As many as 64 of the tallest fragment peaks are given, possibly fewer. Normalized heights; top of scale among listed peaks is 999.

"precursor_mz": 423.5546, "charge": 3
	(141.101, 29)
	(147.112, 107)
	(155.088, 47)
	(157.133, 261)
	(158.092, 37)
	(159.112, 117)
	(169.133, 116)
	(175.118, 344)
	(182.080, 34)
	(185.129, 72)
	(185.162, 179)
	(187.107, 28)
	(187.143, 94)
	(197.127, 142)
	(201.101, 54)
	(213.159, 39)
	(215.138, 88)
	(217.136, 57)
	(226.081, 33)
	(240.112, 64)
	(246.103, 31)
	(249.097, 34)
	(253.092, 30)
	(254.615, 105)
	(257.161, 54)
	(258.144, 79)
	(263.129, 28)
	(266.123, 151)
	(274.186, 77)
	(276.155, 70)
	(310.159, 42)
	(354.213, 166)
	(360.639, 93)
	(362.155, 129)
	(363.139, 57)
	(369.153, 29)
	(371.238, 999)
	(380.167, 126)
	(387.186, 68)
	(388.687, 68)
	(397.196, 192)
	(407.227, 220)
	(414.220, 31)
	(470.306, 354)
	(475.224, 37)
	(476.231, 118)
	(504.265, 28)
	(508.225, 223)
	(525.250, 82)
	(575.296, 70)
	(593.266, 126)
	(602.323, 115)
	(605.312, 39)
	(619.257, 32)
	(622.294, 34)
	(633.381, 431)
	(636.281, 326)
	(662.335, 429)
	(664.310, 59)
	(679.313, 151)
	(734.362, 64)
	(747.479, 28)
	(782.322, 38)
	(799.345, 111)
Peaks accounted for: 158.09 y1-NH3; 169.13 internal VP-CO; 175.12 y1; 197.13 internal VP; 246.10 b4-NH3^2; 249.10 b2-NH3; 254.62 b4^2; 257.16 y2-NH3; 266.12 b2; 274.19 y2; 354.21 y3-NH3; 362.16 b3-H2O; 363.14 b3-NH3; 371.24 y3; 380.17 b3; 470.31 y4; 508.23 b4; 619.26 b5-NH3; 636.28 b5; 782.32 b6-NH3; 799.35 b6
Call: HQNQQYVPVR
Match probability: 99%
Modifications: none | Precursor error: -0.2 ppm | Order not shown by the fragments: H1-Q2

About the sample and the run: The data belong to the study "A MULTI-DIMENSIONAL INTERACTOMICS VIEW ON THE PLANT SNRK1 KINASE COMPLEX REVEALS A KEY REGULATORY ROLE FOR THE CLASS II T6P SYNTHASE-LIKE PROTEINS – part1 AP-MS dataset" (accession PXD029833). The sample was taken from Arabidopsis thaliana. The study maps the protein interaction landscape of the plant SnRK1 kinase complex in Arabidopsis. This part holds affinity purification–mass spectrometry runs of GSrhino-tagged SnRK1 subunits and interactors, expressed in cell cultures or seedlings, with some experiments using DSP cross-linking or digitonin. Proteins were digested with trypsin.